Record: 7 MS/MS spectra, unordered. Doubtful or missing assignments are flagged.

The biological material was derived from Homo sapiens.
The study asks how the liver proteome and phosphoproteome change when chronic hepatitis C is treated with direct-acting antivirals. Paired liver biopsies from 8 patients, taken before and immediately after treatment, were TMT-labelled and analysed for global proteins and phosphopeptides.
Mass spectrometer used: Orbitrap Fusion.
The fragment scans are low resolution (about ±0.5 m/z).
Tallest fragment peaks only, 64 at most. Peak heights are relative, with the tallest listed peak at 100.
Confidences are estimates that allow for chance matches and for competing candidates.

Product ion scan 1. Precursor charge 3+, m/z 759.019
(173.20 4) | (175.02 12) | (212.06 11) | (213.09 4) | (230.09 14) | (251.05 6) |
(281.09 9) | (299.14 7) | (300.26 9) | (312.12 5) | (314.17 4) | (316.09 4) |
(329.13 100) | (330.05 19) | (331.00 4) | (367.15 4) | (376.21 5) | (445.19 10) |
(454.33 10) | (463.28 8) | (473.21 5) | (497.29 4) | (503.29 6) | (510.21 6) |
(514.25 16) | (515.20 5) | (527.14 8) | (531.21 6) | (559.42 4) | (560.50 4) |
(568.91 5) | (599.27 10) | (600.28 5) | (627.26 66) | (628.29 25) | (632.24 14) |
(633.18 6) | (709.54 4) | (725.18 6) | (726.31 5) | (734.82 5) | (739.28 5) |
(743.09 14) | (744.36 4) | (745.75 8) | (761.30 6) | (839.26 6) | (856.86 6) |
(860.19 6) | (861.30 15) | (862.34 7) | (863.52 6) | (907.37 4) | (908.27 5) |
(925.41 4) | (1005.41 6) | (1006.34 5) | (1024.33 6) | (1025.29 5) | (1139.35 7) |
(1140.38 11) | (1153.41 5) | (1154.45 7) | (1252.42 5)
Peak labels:
175.02 → y1
329.13 → y3
531.21 → y5
632.24 → y6
861.30 → y8
1024.33 → y9
1139.35 → y10
1252.42 → y11
445.19 → b2
725.18 → b4
312.12 → y3-NH3
514.25 → b3-H3PO4
925.41 → b7-H3PO4
1005.41 → b7-H2O
709.54 → b11-H3PO4++
627.26 → b4-H3PO4 or y11++
515.20 → b3-H3PO4 iso1
633.18 → y6 iso1
862.34 → y8 iso1
Putative peptide: [TMT6plex]-SQS[Phospho]LPNSLDYTQTSDPGR
Assignment confidence: more likely than not
Close rivals: [TMT6plex]-SQSLPNS[Phospho]LDYTQTSDPGR (less likely)
From protein: Regulator of microtubule dynamics protein 3 (RMDN3, Q96TC7)

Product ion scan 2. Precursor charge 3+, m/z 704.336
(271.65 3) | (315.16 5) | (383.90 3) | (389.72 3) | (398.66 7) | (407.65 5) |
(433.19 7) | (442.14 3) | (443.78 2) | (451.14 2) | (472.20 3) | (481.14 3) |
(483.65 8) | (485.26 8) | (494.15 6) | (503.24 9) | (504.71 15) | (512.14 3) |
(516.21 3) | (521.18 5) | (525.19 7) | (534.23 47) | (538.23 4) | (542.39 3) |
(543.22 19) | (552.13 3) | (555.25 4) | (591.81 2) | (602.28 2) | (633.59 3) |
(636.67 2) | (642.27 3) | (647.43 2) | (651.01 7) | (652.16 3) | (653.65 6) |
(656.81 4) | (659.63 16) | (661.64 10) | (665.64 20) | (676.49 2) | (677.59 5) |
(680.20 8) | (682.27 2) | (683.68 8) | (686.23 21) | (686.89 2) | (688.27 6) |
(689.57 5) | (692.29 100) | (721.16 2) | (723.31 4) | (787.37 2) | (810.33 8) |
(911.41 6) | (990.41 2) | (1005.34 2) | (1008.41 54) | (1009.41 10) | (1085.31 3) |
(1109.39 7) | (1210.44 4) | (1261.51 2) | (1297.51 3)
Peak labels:
538.23 → y4
723.31 → y6
810.33 → y7
911.41 → y8
1008.41 → y9
504.71 → y9++
1109.39 → y10
555.25 → y10++
1210.44 → y11
1297.51 → y12
407.65 → b5++
433.19 → y3-H2O
521.18 → y4-NH3
542.39 → b3-H3PO4
271.65 → b3-H3PO4++
315.16 → b4-H3PO4++
1005.34 → b8-H3PO4
503.24 → b8-H3PO4++
543.22 → b8-H2O++
602.28 → b10-H3PO4++
686.23 → b11-NH3++ or b11-H2O++
1009.41 → y9 iso1
Putative peptide: [TMT6plex]-RSS[Phospho]SSSTTPTSANSLYR
Assignment confidence: about even
Close rivals: [TMT6plex]-RS[Phospho]SSSSTTPTSANSLYR (less likely); [TMT6plex]-RSSS[Phospho]SSTTPTSANSLYR (less likely); [TMT6plex]-RSSSS[Phospho]STTPTSANSLYR (less likely)
From protein: Cingulin-like protein 1 (CGNL1, Q0VF96)

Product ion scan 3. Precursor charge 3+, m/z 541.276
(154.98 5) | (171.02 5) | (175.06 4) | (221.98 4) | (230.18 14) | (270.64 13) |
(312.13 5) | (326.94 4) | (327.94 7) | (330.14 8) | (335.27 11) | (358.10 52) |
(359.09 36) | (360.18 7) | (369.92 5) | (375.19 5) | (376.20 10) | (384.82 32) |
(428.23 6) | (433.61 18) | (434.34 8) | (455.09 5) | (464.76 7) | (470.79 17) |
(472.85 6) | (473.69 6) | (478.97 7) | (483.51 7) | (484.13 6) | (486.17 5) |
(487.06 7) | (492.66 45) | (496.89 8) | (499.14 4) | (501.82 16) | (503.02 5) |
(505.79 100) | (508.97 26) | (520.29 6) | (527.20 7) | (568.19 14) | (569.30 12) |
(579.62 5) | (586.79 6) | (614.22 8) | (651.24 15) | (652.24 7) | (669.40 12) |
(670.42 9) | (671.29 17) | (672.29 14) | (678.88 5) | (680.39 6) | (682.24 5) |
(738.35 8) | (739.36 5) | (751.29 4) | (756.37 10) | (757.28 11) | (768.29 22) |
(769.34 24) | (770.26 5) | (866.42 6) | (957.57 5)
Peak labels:
175.06 → y1
769.34 → y7
866.42 → y8
433.61 → y8++
358.10 → b1
455.09 → b2
568.19 → b3
669.40 → b4
335.27 → b4++
756.37 → b5
527.20 → y5-H3PO4
614.22 → y6-H3PO4
671.29 → y7-H3PO4
376.20 → y7-H2O++
768.29 → y8-H3PO4
651.24 → b4-H2O
738.35 → b5-H2O
330.14 → a1
384.82 → y8-H3PO4++ or y7++
770.26 → y7 iso1
Putative peptide: [TMT6plex]-QPLTSPGSVS[Phospho]PSR
Assignment confidence: almost certain
Close rivals: nothing close
From protein: Dematin (DMTN, Q08495)

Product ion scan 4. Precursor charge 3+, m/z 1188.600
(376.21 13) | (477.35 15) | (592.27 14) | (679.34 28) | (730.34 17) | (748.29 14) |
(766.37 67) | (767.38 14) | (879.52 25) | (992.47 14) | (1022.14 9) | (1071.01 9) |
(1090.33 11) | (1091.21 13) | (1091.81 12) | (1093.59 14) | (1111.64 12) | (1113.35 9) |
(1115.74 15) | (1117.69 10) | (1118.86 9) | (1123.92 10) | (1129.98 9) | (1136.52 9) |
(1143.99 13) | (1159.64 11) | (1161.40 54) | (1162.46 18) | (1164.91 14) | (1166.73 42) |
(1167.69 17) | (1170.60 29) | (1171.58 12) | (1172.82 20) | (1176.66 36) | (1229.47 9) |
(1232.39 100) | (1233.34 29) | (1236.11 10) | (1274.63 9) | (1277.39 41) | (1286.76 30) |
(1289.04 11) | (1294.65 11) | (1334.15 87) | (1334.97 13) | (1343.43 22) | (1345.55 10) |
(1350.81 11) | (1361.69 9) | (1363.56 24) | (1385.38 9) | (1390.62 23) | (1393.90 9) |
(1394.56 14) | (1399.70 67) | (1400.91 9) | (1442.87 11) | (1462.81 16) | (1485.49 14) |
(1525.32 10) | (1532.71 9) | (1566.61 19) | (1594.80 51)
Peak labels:
376.21 → y1
477.35 → y2
592.27 → y3
679.34 → y4
766.37 → y5
879.52 → y6
1093.59 → y8
1462.81 → y12
1166.73 → y21++
1090.33 → b8
1161.40 → b9
1232.39 → b10
1485.49 → b13
1136.52 → b21++
1236.11 → b23++
1286.76 → b24++
1399.70 → b26++
1594.80 → b30++
1294.65 → b25-H3PO4++
1334.15 → b25-H2O++
1350.81 → b26-H3PO4++
1390.62 → b26-H2O++
992.47 → y7 or b8-H3PO4
1343.43 → b25++ or y26-H2O++
767.38 → y5 iso1
1162.46 → b9 iso1
1233.34 → b10 iso1
Putative peptide: [TMT6plex]-SM[Oxidation]S[Phospho]ETGTAAAPGVSSELLSVAAQTLLSSDTK[TMT6plex]
Assignment confidence: about even
Close rivals: [TMT6plex]-S[Phospho]M[Oxidation]SETGTAAAPGVSSELLSVAAQTLLSSDTK[TMT6plex] (less likely); [TMT6plex]-SM[Oxidation]SET[Phospho]GTAAAPGVSSELLSVAAQTLLSSDTK[TMT6plex] (less likely); [TMT6plex]-SM[Oxidation]SETGT[Phospho]AAAPGVSSELLSVAAQTLLSSDTK[TMT6plex] (less likely)
From protein: Protein capicua homolog (CIC, Q96RK0)

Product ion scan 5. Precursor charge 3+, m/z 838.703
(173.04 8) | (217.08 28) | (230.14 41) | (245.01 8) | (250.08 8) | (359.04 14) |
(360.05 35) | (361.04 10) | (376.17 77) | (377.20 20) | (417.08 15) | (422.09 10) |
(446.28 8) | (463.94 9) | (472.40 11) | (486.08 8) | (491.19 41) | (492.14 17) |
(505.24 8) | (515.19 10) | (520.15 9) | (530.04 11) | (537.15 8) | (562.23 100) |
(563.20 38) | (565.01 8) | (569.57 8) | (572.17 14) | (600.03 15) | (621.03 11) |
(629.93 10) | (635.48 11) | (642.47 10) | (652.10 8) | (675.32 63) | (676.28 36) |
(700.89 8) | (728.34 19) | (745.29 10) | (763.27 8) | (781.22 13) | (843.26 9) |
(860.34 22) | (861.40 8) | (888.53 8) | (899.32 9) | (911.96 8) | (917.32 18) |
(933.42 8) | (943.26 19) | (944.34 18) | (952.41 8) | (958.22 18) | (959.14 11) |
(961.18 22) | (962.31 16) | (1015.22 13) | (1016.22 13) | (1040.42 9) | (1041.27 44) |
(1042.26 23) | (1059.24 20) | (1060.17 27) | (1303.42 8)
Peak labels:
376.17 → y1
491.19 → y2
562.23 → y3
675.32 → y4
952.41 → y6
520.15 → y7++
728.34 → y11++
359.04 → b1
446.28 → b2
843.26 → b5
958.22 → b6
1059.24 → b7
1303.42 → b9
652.10 → b9++
515.19 → b3-H3PO4
745.29 → b5-H3PO4
860.34 → b6-H3PO4
1041.27 → b7-H2O
700.89 → b10-H2O++
377.20 → y1 iso1
492.14 → y2 iso1
563.20 → y3 iso1
676.28 → y4 iso1
861.40 → b6-H3PO4 iso1
959.14 → b6 iso1
1042.26 → b7-H2O iso1
Putative peptide: [TMT6plex]-ESS[Phospho]DDDTPFDGSNYLADK[TMT6plex]
Assignment confidence: more likely than not
Close rivals: [TMT6plex]-ES[Phospho]SDDDTPFDGSNYLADK[TMT6plex] (less likely)
From protein: C-myc promoter-binding protein (DENND4A, Q7Z401)

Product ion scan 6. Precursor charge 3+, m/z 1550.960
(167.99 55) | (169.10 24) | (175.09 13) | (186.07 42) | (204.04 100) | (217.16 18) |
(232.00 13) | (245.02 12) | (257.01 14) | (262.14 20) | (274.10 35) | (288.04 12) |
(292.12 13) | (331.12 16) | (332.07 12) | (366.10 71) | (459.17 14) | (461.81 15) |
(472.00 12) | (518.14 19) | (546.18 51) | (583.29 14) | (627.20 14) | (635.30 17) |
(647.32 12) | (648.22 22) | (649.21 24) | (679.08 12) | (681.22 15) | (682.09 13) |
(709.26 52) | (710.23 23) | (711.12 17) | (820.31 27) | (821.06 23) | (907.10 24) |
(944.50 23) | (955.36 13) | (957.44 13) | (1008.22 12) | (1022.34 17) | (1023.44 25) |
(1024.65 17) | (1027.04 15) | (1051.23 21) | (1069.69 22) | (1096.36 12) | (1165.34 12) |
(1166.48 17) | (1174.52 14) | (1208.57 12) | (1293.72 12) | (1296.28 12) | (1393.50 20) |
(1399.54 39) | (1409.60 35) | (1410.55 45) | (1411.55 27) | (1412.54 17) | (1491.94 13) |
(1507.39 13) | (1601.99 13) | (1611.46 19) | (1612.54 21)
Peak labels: no ion series assigned
Putative peptide: unassigned

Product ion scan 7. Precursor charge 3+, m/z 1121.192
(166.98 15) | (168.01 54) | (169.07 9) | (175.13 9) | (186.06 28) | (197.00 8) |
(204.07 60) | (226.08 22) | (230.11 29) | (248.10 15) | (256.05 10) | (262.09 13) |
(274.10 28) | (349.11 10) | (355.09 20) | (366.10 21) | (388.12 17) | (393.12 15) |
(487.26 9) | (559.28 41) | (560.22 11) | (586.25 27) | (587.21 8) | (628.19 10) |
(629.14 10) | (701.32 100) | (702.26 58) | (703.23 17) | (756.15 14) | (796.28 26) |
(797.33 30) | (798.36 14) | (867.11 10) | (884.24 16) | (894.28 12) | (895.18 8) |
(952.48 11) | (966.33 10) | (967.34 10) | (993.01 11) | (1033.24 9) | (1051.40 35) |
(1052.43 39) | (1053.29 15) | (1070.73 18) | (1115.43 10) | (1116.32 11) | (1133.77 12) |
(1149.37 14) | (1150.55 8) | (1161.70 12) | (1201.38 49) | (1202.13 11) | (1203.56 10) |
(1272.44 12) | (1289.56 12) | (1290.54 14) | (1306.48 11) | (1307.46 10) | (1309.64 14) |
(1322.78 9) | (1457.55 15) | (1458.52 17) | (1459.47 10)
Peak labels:
262.09 → y2
349.11 → y3
559.28 → y5
797.33 → y7
894.28 → y8
1052.43 → y10
1149.37 → y11
388.12 → b2
487.26 → b3
586.25 → b4
701.32 → b5
1289.56 → b11
628.19 → y6-H3PO4
796.28 → y8-H3PO4
1051.40 → y11-H3PO4
1309.64 → b25-H2O++
175.13 → y1 or y3++
560.22 → y5 iso1
587.21 → b4 iso1
702.26 → b5 iso1
895.18 → y8 iso1
1053.29 → y10 iso1
1150.55 → y11 iso1
Putative peptide: [TMT6plex]-ASVVDPSTESSPAPQEGSEQPASPAS[Phospho]PLSSR
Assignment confidence: almost certain
Close rivals: nothing close
From protein: TBC1 domain family member 9B (TBC1D9B, Q66K14)